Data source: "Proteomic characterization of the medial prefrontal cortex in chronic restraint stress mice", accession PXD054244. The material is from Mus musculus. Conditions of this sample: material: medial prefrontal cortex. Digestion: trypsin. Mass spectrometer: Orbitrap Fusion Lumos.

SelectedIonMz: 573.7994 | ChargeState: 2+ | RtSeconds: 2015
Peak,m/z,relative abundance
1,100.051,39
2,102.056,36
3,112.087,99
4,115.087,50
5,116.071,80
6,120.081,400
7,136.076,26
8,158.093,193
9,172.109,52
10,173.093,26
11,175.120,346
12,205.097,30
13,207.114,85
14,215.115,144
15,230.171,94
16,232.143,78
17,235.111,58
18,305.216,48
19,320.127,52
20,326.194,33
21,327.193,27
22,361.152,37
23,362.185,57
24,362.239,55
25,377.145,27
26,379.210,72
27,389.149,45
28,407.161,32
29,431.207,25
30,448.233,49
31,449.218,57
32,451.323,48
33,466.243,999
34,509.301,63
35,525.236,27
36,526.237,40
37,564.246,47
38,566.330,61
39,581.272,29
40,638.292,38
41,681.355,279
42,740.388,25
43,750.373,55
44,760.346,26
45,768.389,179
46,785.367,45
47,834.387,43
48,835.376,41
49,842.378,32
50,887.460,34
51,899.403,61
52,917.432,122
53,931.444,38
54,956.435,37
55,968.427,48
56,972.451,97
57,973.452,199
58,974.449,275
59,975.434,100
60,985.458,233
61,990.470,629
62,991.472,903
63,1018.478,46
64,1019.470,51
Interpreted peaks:
- y1 +R, 175.12
- y2 +G, 232.14
- y3 +F, 379.21
- y4 +S, 466.24
- y5 +D, 581.27
- y6 +G, 638.29
- y7 +F, 785.37
- b1 +(tmtpro)-G, 362.24
- b2 +F, 509.30
- b3 +G, 566.33
- b4 +D, 681.36
- b5 +S, 768.39
- y1-NH3, 158.09
- y2-NH3, 215.12
- y3-NH3, 362.19
- y4-H2O, 448.23
- y4-NH3, 449.22
- y5-NH3, 564.25
- b5-H2O, 750.37
- int(FG), 205.10
- int(SF-CO), 207.11
- int(SF), 235.11
- int(FGD), 320.13
- int(FGDS), 407.16
- Imm-R-NH3, 112.09
- Imm-F, 120.08
- cleaved tag, 305.22
Peptide: (tmtpro)-GFGDSFGR, probability 99%
Modified residues: a TMTpro tag on the N-terminus
Elemental formula: C45[13C]7H76N12[15N]2O15
Error: +4.6 ppm
Backbone bonds with an ion: 7 of 7
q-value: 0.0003
Neutral mass: 1145.584 Da
Stretches of unproven order: none